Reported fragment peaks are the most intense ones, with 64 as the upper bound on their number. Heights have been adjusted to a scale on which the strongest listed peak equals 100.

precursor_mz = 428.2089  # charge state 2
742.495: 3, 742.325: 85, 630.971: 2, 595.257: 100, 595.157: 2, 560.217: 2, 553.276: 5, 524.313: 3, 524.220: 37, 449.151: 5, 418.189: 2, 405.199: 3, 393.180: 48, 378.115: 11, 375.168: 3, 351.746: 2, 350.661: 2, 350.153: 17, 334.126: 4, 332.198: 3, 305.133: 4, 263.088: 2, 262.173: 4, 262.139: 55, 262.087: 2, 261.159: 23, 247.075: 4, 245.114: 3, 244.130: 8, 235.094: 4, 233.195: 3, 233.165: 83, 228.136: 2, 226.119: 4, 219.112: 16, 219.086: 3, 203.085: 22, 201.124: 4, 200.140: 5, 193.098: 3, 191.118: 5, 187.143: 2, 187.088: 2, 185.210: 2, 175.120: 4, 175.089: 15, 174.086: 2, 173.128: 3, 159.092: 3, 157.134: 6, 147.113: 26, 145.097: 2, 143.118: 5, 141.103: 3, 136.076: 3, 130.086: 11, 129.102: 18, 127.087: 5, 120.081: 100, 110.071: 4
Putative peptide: IFAMMDK
Confidence: 99%
Molecular formula: C38H62N8O10S2; Mass error: +0.3 ppm; Explained intensity: 87%; Species: Homo sapiens; Neutral mass: 854.403 Da; Order taken from the database: none
Ion assignments:
immonium F	120.081
y1-H2O	129.102
y1-NH3	130.086
y1	147.113
int(AM-CO)	175.089
int(FA-CO)	191.118
int(AM)	203.085
int(FA)	219.112
a2	233.165
int(MM-CO)	235.094
y2-H2O	244.130
y2-NH3	245.114
int(MD)	247.075
b2	261.159
y2	262.139
int(MM)	263.088
b3	332.198
int(AMM)	334.126
int(FAM)	350.153
y3-H2O	375.168
int(MMD)	378.115
y3	393.180
int(AMMD)	449.151
y4	524.220
y5	595.257
y6	742.325

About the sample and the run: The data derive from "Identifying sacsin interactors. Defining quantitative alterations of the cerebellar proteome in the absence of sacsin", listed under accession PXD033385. Organisms in this study: Homo sapiens and Mus musculus. The sample: strain: C57BL/6; material: cerebellum; genotype: wild type; extract: whole tissue lysate (8 M urea); method: Orbitrap Exploris 480. Digestion was done with trypsin. Precursor fragmentation: HCD.